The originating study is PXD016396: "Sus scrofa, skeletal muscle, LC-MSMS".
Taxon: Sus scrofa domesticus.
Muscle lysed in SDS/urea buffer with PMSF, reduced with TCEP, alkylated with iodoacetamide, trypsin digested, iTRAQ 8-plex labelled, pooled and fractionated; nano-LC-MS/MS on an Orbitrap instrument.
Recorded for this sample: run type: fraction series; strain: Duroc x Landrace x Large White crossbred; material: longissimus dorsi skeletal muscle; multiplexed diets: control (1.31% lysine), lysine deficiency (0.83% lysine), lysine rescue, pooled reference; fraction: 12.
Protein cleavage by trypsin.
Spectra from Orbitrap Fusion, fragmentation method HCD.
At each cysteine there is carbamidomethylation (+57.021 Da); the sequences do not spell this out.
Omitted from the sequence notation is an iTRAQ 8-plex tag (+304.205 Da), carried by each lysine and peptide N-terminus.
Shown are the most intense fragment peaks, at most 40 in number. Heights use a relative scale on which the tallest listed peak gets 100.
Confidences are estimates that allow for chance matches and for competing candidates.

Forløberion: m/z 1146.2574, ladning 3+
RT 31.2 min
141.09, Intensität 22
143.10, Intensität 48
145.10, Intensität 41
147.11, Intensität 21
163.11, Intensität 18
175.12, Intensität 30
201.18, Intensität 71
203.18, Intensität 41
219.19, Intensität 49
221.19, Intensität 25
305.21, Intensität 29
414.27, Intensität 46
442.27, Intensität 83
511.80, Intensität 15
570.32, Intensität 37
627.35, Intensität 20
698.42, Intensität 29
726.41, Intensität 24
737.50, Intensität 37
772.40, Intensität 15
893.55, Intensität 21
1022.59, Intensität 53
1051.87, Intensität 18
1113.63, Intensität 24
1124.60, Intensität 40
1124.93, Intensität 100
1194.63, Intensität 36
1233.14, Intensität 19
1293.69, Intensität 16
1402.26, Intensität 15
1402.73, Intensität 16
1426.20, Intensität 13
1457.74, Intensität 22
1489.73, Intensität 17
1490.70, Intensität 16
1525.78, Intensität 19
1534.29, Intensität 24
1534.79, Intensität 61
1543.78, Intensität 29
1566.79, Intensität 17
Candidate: HQGVM[Oxidation]VGMGQ[Deamidated]KDSYVGDEAQSKR, tentative or HQGVM[Oxidation]VGMGQKDSYVGDEAQSKR as its M+1 isotope, doubtful or HQGVMVGM[Oxidation]GQ[Deamidated]KDSYVGDEAQSKR, doubtful
Neutral mass: 3435.750 Da
Explained peaks, taking the likeliest candidate: 175.12 = y1, 893.55 = y5, 1022.59 = y6, 511.80 = y6++, 1194.63 = y8, 1293.69 = y9, 1543.78 = y11, 772.40 = y11++, 1233.14 = y17++, 442.27 = b1, 570.32 = b2, 627.35 = b3, 726.41 = b4, 1525.78 = y11-H2O, 1489.73 = y22-NH3++, 414.27 = a1, 698.42 = a4